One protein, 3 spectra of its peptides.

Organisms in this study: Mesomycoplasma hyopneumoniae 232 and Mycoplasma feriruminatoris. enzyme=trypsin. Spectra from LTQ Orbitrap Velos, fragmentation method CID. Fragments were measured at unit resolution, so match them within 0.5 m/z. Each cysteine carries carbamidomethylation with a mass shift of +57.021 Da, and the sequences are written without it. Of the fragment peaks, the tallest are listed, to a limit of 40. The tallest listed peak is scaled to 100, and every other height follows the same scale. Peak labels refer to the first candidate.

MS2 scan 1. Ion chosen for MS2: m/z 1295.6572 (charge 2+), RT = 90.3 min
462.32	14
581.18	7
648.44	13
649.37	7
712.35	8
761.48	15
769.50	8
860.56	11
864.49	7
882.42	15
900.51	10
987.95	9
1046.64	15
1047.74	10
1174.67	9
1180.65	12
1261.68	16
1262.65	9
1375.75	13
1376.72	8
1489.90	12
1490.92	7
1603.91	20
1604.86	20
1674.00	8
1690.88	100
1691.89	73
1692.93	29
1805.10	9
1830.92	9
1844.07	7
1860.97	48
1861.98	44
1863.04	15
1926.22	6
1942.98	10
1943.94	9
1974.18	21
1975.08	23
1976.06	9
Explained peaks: 462.32 [y4], 648.44 [y5 +W], 761.48 [y6 +L], 860.56 [y7 +V], 1046.64 [y9 +GE], 1174.67 [y10 +Q], 1261.68 [y11 +S], 1375.75 [y12 +N], 1489.90 [y13 +N], 1603.91 [y14 +N], 1690.88 [y15 +S], 1860.97 [y17 +GI], 1974.18 [y18 +L], 987.95 [y18²⁺], 1180.65 [y22²⁺], 900.51 [b9], 1942.98 [b19], 1844.07 [y17-NH3], 712.35 [b7-H2O], 769.50 [b8-H2O], 882.42 [b9-H2O], 649.37 [y5+i], 1047.74 [y9+i], 1262.65 [y11+i], 1376.72 [y12+i], 1490.92 [y13+i], 1604.86 [y14+i], 1691.89 [y15+i], 1861.98 [y17+i], 1943.94 [b19+i], 1975.08 [y18+i]
What it could be:
* TEGETVLGISNNNSQGEVLWTTIK, 0.99

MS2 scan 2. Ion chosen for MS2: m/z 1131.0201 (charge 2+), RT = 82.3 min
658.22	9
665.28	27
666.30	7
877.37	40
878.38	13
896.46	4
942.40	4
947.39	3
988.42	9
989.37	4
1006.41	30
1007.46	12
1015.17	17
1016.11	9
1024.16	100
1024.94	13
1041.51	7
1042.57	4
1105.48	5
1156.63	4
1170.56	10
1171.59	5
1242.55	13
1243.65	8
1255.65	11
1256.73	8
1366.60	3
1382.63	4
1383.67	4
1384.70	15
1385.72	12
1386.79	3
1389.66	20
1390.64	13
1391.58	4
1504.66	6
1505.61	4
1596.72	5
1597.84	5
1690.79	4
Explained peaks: 665.28 [y5], 877.37 [y7 +PD], 1006.41 [y8 +E], 1105.48 [y9 +V], 1242.55 [y10 +H], 1389.66 [y11 +F], 1504.66 [y12 +D], 1690.79 [y13 +W], 896.46 [y14²⁺ +T], 947.39 [y15²⁺ +T], 1024.16 [y17²⁺ +PG], 1156.63 [b10], 1255.65 [b11 +V], 1384.70 [b12 +E], 1596.72 [b14 +PD], 988.42 [y8-H2O], 1015.17 [y17-H2O²⁺], 1366.60 [b12-H2O], 666.30 [y5+i], 878.38 [y7+i], 1007.46 [y8+i], 1243.65 [y10+i], 1256.73 [b11+i], 1385.72 [b12+i], 1390.64 [y11+i], 1505.61 [y12+i], 1597.84 [b14+i]
What it could be:
* TLPGTTWDFHVEPDNFNDR, 0.99

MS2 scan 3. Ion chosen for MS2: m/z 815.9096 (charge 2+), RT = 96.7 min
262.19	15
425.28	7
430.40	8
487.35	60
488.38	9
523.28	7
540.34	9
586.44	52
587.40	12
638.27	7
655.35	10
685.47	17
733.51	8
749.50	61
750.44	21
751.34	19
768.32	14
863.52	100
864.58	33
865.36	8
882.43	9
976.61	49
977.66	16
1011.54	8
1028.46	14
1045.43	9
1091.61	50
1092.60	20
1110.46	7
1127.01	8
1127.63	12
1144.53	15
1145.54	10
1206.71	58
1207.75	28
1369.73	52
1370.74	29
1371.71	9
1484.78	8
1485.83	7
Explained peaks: 430.40 [y4], 487.35 [y5 +G], 586.44 [y6 +V], 749.50 [y7 +Y], 863.52 [y8 +N], 976.61 [y9 +L], 1091.61 [y10 +D], 1206.71 [y11 +D], 1369.73 [y12 +Y], 685.47 [y12²⁺], 262.19 [b2 +FN], 425.28 [b3 +Y], 540.34 [b4 +D], 655.35 [b5 +D], 768.32 [b6 +L], 882.43 [b7 +N], 1045.43 [b8 +Y], 1144.53 [b9 +V], 1484.78 [b13], 733.51 [y13-H2O²⁺], 523.28 [b4-NH3], 638.27 [b5-NH3], 1028.46 [b8-NH3], 488.38 [y5+i], 587.40 [y6+i], 864.58 [y8+i], 977.66 [y9+i], 1092.60 [y10+i], 1145.54 [b9+i], 1207.75 [y11+i], 1370.74 [y12+i], 1485.83 [b13+i]
What it could be:
* FNYDDLNYVGGLLK, 0.99

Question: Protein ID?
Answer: PB1 domain-containing protein (mhp683, Q5ZZM4, Mesomycoplasma hyopneumoniae).

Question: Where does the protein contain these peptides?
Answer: TLPGTTWDFHVEPDNFNDR (796-814), TEGETVLGISNNNSQGEVLWTTIK (997-1020), FNYDDLNYVGGLLK (1124-1137).

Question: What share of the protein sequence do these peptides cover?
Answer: The protein has 1194 residues and they cover 57 of them (5%).